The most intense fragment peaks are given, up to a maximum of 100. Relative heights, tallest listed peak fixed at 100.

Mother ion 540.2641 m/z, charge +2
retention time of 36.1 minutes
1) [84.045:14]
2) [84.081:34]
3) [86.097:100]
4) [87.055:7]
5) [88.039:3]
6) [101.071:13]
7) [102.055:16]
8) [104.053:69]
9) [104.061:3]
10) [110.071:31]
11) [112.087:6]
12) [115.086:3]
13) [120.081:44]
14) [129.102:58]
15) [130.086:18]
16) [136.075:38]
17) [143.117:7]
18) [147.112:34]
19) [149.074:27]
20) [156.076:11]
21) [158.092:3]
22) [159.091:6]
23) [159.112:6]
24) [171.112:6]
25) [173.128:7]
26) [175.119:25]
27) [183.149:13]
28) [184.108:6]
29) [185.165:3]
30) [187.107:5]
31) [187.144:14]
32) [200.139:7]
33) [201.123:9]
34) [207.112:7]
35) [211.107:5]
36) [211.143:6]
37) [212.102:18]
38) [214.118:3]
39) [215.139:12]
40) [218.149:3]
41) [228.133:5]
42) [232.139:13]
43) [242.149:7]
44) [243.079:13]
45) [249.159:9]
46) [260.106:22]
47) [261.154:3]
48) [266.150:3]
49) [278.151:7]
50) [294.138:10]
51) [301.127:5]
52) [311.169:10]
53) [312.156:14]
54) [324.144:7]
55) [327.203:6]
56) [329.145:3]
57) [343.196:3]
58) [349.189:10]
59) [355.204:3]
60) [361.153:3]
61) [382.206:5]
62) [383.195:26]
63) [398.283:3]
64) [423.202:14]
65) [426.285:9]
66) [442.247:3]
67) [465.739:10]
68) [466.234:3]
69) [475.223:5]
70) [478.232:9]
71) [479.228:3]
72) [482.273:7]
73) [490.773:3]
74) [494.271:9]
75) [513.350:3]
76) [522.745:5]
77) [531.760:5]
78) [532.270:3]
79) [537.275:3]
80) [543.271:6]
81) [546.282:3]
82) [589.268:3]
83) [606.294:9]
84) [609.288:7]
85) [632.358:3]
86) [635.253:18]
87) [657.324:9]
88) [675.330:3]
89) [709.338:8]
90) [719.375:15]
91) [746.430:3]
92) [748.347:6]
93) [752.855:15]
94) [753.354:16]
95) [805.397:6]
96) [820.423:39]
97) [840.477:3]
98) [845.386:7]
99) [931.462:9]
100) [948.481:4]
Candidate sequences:
#1 MQTLQEAMK [0.99]
Precursor error: -1.3 ppm | Neutral mass: 1078.514 Da
What each peak is: 84.045 = immonium E-H2O; 84.081 = immonium K-NH3; 86.097 = immonium L/I; 101.071 = immonium Q; 102.055 = immonium E; 104.053 = immonium M; 129.102 = y1-H2O; 130.086 = y1-NH3; 147.112 = y1; 243.079 = b2-NH3; 260.106 = b2; 278.151 = y2; 329.145 = int(QEA); 343.196 = int(QTL); 349.189 = y3; 361.153 = b3; 465.739 = y8-H2O^2; 466.234 = y8-NH3^2; 478.232 = y4; 589.268 = y5-NH3; 606.294 = y5; 719.375 = y6; 820.423 = y7; 931.462 = y8-NH3; 948.481 = y8

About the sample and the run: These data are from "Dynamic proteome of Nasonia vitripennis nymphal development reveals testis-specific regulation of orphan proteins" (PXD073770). Taxon: Nasonia vitripennis. The protease used was trypsin. Acquisition instrument: Q Exactive HF.